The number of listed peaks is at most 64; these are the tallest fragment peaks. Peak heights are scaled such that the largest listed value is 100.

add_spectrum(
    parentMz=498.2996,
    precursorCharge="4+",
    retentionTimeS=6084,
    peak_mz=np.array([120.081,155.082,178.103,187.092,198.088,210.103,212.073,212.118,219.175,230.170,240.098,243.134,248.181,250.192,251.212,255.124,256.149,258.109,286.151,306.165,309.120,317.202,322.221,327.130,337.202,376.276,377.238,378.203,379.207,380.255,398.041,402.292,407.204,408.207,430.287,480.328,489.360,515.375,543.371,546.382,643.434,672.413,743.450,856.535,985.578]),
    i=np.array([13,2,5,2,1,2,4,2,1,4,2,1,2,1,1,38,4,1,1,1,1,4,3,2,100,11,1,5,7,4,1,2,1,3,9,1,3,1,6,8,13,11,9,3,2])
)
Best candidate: (tmt)-SLLEALEQSFPGIK(tmt), 99%
PTMs: a TMT 6/10/11-plex tag on the N-terminus and a TMT 6/10/11-plex tag on K14 | Formula: C86[13C]8H154N18[15N]2O26 | Calculated monoisotopic mass: 1989.1552 Da | Error: +7.1 ppm | Share of listed intensity explained: 34% | Bonds covered: 11 of 13 | Species: Synechococcus elongatus | Neutral mass: 1989.169 Da | Order taken from the database: Q8-F10
Explained peaks:
- 120.081: imm. F
- 230.170: cleaved tag
- 317.202: b1
- 322.221: y4++
- 376.276: y1
- 402.292: a2
- 430.287: b2
- 489.360: y2
- 515.375: a3
- 543.371: b3
- 546.382: y3
- 643.434: y4
- 672.413: b4
- 743.450: b5
- 856.535: b6
- 985.578: b7

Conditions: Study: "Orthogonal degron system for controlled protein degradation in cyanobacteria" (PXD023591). The origin of the sample is Synechococcus elongatus PCC 7942 = FACHB-805. The sample: strain: PCC 7942; method: TMT labelling, nanoLC-MS/MS Q Exactive HF-X, HCD DDA; mixed conditions: uninduced, 2 h induced, 4 h induced degron system (3 replicates each). For digestion, trypsin was used.